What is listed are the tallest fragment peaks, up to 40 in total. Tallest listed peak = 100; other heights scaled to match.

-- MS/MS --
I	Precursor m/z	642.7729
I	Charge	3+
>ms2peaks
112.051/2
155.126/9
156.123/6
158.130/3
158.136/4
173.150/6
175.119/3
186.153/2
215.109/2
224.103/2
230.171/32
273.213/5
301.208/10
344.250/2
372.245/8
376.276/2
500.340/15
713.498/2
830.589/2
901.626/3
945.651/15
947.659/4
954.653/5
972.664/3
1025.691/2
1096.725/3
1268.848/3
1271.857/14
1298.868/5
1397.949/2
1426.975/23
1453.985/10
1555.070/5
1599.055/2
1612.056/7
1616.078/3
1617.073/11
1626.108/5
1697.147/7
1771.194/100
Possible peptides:
  AAK(+229.16)PK(+229.16)AAK(+229.16)PK(+229.16) (prob. 0.99)
Modified residues: a TMT 6/10/11-plex tag on K3, a TMT 6/10/11-plex tag on K5, a TMT 6/10/11-plex tag on K8 and a TMT 6/10/11-plex tag on K10
Theoretical neutral mass: 1925.2961 Da
Error: +0.4 ppm
From protein: Histone H1.5 (H1-5, P16401)
Neutral mass: 1925.297 Da
Fragment ions: 230.171 whole tag, 376.276 y1, 500.340 b3, 830.589 y3, 901.626 y4, 954.653 b5, 972.664 y5, 1025.691 b6, 1096.725 b7, 1426.975 y7, 1453.985 b8

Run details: Taxon: Homo sapiens. Recorded for this sample: strain: iPSC line with NKX2-1 GFP and SFTPC tdTomato reporters; material: iPSC-derived alveolar epithelial type 2 cells; genotype: doxycycline-inducible KRAS G12D in AAVS1; extract: phosphopeptide enrichment; tmt mix: doxycycline vs vehicle. The digesting enzyme was trypsin. Which instrument? Q Exactive HF-X. Charge deconvolution was applied to those fragments whose charge was readable.